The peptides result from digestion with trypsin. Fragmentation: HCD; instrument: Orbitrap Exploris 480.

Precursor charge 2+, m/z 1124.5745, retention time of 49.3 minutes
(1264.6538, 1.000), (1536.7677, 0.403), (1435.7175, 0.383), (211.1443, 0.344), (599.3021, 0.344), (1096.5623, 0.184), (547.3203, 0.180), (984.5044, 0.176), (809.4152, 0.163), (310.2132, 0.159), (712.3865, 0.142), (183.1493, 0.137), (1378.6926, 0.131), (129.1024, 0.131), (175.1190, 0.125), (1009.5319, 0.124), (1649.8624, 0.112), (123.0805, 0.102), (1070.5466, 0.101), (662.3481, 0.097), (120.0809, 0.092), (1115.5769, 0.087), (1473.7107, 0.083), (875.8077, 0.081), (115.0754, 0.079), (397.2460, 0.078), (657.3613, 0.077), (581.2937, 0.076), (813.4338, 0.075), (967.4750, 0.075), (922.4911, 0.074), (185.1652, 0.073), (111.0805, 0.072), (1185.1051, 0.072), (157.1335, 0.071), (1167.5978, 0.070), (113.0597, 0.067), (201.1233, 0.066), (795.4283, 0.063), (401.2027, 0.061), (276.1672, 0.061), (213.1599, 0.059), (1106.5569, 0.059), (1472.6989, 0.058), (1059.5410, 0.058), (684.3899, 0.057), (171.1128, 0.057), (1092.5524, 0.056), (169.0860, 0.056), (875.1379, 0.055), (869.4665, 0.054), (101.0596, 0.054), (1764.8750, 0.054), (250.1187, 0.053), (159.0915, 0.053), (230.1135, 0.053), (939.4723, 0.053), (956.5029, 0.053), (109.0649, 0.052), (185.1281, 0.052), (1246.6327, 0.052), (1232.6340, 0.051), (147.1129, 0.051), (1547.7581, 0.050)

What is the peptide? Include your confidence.
PLVSSDITGNPASSIFDSALTR
Confidence: secure

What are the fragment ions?
y1 at 175.12, y2 at 276.17, y5 at 547.32, y6 at 662.35, y7 at 809.42, y8 at 922.49, y9 at 1009.53, y10 at 1096.56, y11 at 1167.60, y12 at 1264.65, y13 at 1378.69, y14 at 1435.72, y15 at 1536.77, y16 at 1649.86, y17 at 1764.88, b2 at 211.14, b3 at 310.21, b4 at 397.25, b6 at 599.30, b7 at 712.39, b8 at 813.43, b10 at 984.50, y12-H2O at 1246.63, b6-H2O at 581.29, b8-H2O at 795.43, b10-NH3 at 967.48, a2 at 183.15, a7 at 684.39, a10 at 956.50, parent-H2O²⁺ at 1115.58, internal AL-CO at 157.13, internal AL at 185.13, internal LV-CO at 185.17, internal SI at 201.12, internal LV at 213.16, immonium F at 120.08

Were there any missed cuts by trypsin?
It has none.